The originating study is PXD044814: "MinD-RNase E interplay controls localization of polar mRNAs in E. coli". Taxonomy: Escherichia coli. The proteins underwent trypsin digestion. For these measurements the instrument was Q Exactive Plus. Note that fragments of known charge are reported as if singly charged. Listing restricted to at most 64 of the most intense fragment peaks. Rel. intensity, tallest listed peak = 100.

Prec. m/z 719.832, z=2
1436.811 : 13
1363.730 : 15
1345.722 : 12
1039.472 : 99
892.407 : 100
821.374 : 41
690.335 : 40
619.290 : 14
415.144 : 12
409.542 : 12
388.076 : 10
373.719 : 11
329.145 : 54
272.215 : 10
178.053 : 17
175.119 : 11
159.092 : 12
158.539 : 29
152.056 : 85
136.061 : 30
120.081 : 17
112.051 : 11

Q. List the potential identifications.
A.
1. DVNAFAMANGC[Carbamidomethyl]IR, secure, 99%

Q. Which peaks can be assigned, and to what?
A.
120.081	imm F
175.119	y1
329.145	b3
619.290	y5
690.335	y6
821.374	y7
892.407	y8
1039.472	y9

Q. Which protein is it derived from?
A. Metalloprotease LoiP (loiP, P25894), residues 98 to 110.

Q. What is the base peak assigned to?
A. The peak at m/z 892.407 is y8: the last 8 residues (AMANGCIR), charge 1+.

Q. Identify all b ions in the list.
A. b3.